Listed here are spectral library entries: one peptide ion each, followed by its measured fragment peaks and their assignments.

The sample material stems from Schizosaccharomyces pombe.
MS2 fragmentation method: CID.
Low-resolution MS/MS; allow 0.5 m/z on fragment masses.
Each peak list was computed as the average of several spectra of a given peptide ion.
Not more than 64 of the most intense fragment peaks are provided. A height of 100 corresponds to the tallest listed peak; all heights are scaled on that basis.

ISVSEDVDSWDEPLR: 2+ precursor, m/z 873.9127
<pre>
> Masse 385.30 Int. 43 <y3>
> Masse 386.40 Int. 8 <y3 iso1>
> Masse 496.30 Int. 8 <y4-H2O>
> Masse 500.20 Int. 11
> Masse 514.30 Int. 36 <y4>
> Masse 538.40 Int. 11
> Masse 539.40 Int. 8
> Masse 599.30 Int. 20
> Masse 629.30 Int. 42 <y5>
> Masse 631.20 Int. 8 <b6>
> Masse 694.30 Int. 15
> Masse 712.30 Int. 13 <b7-H2O>
> Masse 714.00 Int. 8
> Masse 747.20 Int. 11
> Masse 766.90 Int. 10
> Masse 774.00 Int. 17 <y13++>
> Masse 783.10 Int. 10
> Masse 791.40 Int. 8
> Masse 799.50 Int. 8
> Masse 810.50 Int. 9
> Masse 815.20 Int. 49 <y6>
> Masse 816.50 Int. 13
> Masse 817.00 Int. 10
> Masse 820.90 Int. 10
> Masse 824.20 Int. 12
> Masse 826.90 Int. 11
> Masse 832.30 Int. 9
> Masse 833.00 Int. 18
> Masse 834.60 Int. 9
> Masse 838.40 Int. 30
> Masse 839.10 Int. 14
> Masse 841.20 Int. 16
> Masse 842.60 Int. 15
> Masse 844.20 Int. 9
> Masse 845.30 Int. 16 <b8>
> Masse 847.10 Int. 19
> Masse 861.70 Int. 9
> Masse 896.40 Int. 8
> Masse 902.40 Int. 42 <y7>
> Masse 903.40 Int. 15 <y7 iso1>
> Masse 906.30 Int. 8
> Masse 914.40 Int. 12 <b9-H2O>
> Masse 981.80 Int. 11
> Masse 1017.40 Int. 100 <y8>
> Masse 1018.40 Int. 26 <y8 iso1>
> Masse 1019.40 Int. 8
> Masse 1082.40 Int. 8
> Masse 1100.70 Int. 13
> Masse 1108.30 Int. 10
> Masse 1116.60 Int. 28 <y9>
> Masse 1117.50 Int. 8 <y9 iso1>
> Masse 1215.30 Int. 9
> Masse 1231.60 Int. 47 <y10>
> Masse 1232.40 Int. 20 <y10 iso1>
> Masse 1233.50 Int. 27 <b11>
> Masse 1234.40 Int. 10 <b11 iso1>
> Masse 1344.50 Int. 16 <b12-H2O>
> Masse 1360.60 Int. 18 <y11>
> Masse 1361.40 Int. 18 <y11 iso1>
> Masse 1362.30 Int. 23
> Masse 1363.40 Int. 11
> Masse 1447.60 Int. 26 <y12>
> Masse 1448.50 Int. 13 <y12 iso1>
> Masse 1572.90 Int. 11
</pre>
Est. probability: 99%

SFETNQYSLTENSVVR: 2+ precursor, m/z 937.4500
<pre>
> Masse 460.30 Int. 16 <y4>
> Masse 574.40 Int. 35 <y5>
> Masse 672.30 Int. 6
> Masse 689.10 Int. 8
> Masse 690.30 Int. 13 <b6-NH3>
> Masse 703.30 Int. 33 <y6>
> Masse 704.50 Int. 7
> Masse 707.40 Int. 10 <b6>
> Masse 747.20 Int. 7
> Masse 756.10 Int. 9 <y13++>
> Masse 786.90 Int. 10
> Masse 790.50 Int. 6
> Masse 804.40 Int. 83 <y7>
> Masse 805.50 Int. 20 <y7 iso1>
> Masse 811.40 Int. 8 <y14-H2O++>
> Masse 820.40 Int. 10 <y14++>
> Masse 821.50 Int. 6
> Masse 835.40 Int. 9
> Masse 852.40 Int. 22 <b7-H2O>
> Masse 853.40 Int. 19
> Masse 870.40 Int. 17 <b7>
> Masse 877.10 Int. 13
> Masse 885.00 Int. 7 <y15-H2O++>
> Masse 888.00 Int. 7
> Masse 893.20 Int. 10
> Masse 899.70 Int. 7
> Masse 902.30 Int. 8
> Masse 910.90 Int. 11
> Masse 915.90 Int. 11
> Masse 917.70 Int. 31 <y8>
> Masse 919.30 Int. 57
> Masse 919.90 Int. 63
> Masse 920.60 Int. 27
> Masse 986.50 Int. 7 <y9-H2O>
> Masse 1004.50 Int. 100 <y9>
> Masse 1005.60 Int. 21 <y9 iso1>
> Masse 1034.40 Int. 9
> Masse 1035.50 Int. 10
> Masse 1036.50 Int. 8
> Masse 1052.50 Int. 20 <b9-H2O>
> Masse 1053.50 Int. 15
> Masse 1070.50 Int. 17 <b9>
> Masse 1071.50 Int. 9 <b9 iso1>
> Masse 1104.90 Int. 6
> Masse 1123.70 Int. 10
> Masse 1136.40 Int. 7
> Masse 1153.60 Int. 7 <b10-H2O>
> Masse 1167.50 Int. 51 <y10>
> Masse 1168.60 Int. 20 <y10 iso1>
> Masse 1171.50 Int. 9 <b10>
> Masse 1182.70 Int. 7
> Masse 1278.60 Int. 7 <y11-NH3>
> Masse 1282.60 Int. 10 <b11-H2O>
> Masse 1295.70 Int. 15 <y11>
> Masse 1300.70 Int. 6 <b11>
> Masse 1409.80 Int. 11 <y12>
> Masse 1410.90 Int. 6 <y12 iso1>
> Masse 1414.70 Int. 11 <b12>
> Masse 1510.70 Int. 9 <y13>
> Masse 1583.80 Int. 7 <b14-NH3>
> Masse 1600.60 Int. 8 <b14>
> Masse 1682.80 Int. 16 <b15-NH3>
> Masse 1699.70 Int. 12 <b15>
> Masse 1700.70 Int. 8 <b15 iso1>
</pre>
Est. probability: 99%

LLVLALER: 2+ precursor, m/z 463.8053
<pre>
> Masse 175.10 Int. 2
> Masse 185.10 Int. 3
> Masse 199.20 Int. 15 <a2>
> Masse 227.10 Int. 25 <b2>
> Masse 281.20 Int. 4
> Masse 304.20 Int. 7 <y2>
> Masse 326.30 Int. 13 <b3>
> Masse 331.10 Int. 1
> Masse 332.20 Int. 1
> Masse 345.20 Int. 2
> Masse 350.60 Int. 6
> Masse 373.20 Int. 2
> Masse 376.30 Int. 2
> Masse 382.20 Int. 1
> Masse 391.20 Int. 2
> Masse 397.50 Int. 2
> Masse 400.90 Int. 2
> Masse 403.10 Int. 1
> Masse 404.10 Int. 1
> Masse 405.30 Int. 1
> Masse 407.30 Int. 1
> Masse 411.40 Int. 4 <a4>
> Masse 417.30 Int. 18 <y3>
> Masse 418.40 Int. 1 <y3 iso1>
> Masse 419.40 Int. 2
> Masse 420.20 Int. 2
> Masse 427.30 Int. 2
> Masse 428.20 Int. 2
> Masse 430.10 Int. 2
> Masse 432.00 Int. 1
> Masse 433.60 Int. 2
> Masse 434.60 Int. 1
> Masse 435.30 Int. 1
> Masse 439.30 Int. 10 <b4>
> Masse 441.00 Int. 2
> Masse 443.00 Int. 3
> Masse 445.40 Int. 16
> Masse 446.10 Int. 33
> Masse 447.10 Int. 3
> Masse 449.10 Int. 3
> Masse 451.30 Int. 2
> Masse 454.50 Int. 11
> Masse 455.40 Int. 5
> Masse 457.10 Int. 4
> Masse 480.50 Int. 4
> Masse 482.40 Int. 2 <a5>
> Masse 488.30 Int. 31 <y4>
> Masse 489.20 Int. 2 <y4 iso1>
> Masse 510.40 Int. 11 <b5>
> Masse 511.60 Int. 2
> Masse 530.80 Int. 2
> Masse 551.40 Int. 3
> Masse 583.30 Int. 1
> Masse 594.40 Int. 1
> Masse 601.40 Int. 44 <y5>
> Masse 602.40 Int. 3 <y5 iso1>
> Masse 623.40 Int. 7 <b6>
> Masse 638.40 Int. 1
> Masse 664.40 Int. 1
> Masse 682.40 Int. 1
> Masse 700.50 Int. 100 <y6>
> Masse 701.50 Int. 7 <y6 iso1>
> Masse 752.60 Int. 3 <b7>
> Masse 813.50 Int. 2
</pre>
Est. probability: 99%